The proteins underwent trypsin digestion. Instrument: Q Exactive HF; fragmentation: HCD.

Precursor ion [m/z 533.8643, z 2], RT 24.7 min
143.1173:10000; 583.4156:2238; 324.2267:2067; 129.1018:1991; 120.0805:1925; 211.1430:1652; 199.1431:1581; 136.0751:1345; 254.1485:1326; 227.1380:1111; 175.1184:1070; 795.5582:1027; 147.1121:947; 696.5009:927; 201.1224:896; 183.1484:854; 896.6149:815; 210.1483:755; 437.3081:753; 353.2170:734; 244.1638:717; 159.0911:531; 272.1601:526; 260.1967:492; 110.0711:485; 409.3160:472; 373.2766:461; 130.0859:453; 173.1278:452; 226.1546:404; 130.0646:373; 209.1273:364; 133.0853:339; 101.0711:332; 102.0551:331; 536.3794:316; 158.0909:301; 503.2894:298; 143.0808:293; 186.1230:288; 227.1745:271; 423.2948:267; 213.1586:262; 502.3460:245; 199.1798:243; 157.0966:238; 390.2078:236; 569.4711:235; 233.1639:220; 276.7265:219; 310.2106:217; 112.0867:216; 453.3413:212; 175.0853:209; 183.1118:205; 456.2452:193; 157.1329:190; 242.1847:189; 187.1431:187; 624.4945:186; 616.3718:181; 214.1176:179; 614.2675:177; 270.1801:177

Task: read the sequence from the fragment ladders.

The precursor has m/z 533.8643 and charge 2+, which gives a neutral mass of 1065.714 Da.

We read the y series from the C-terminus, starting from water plus a proton (19.018):
y1 147.1121: +128.0943 = K
y2 260.1967: +113.0846 = L/I
y3 373.2766: +113.0799 = L/I
y5 583.4156: +210.1390 = perhaps L/I + P (order unknown)
y6 696.5009: +113.0853 = L/I
y7 795.5582: +99.0573 = V
y8 896.6149: +101.0567 = T
Going from the last y ion to the whole peptide (MH+): 170.11 = L/I with the terminal +57.02

Putting the steps together: [+57.0215]-LTVL{210.1390}LLK. This is not a full sequence. L stands for leucine or isoleucine, which have the same mass.

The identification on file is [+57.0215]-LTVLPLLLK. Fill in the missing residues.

Gap 210.1390 -> PL (210.137)
Whole peptide: calculated 1065.716 Da, measured 1065.714.

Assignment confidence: probable, 90%
Fragment annotation: 129.1018 y1-H2O, 130.0859 y1-NH3, 143.1173 a1, 147.1121 y1, 173.1278 internal TV-CO, 183.1118 internal TV-H2O, 183.1484 internal LP-CO, 199.1798 internal LL-CO, 201.1224 internal TV, 211.1430 internal LP, 213.1586 internal VL, 227.1745 internal LL, 242.1847 y2-H2O, 244.1638 a2, 254.1485 b2-H2O, 260.1967 y2, 272.1601 b2, 310.2106 internal VLP, 324.2267 internal LPL, 353.2170 b3-H2O, 373.2766 y3, 423.2948 internal VLPL, 437.3081 internal LPLL, 583.4156 y5, 696.5009 y6, 795.5582 y7, 896.6149 y8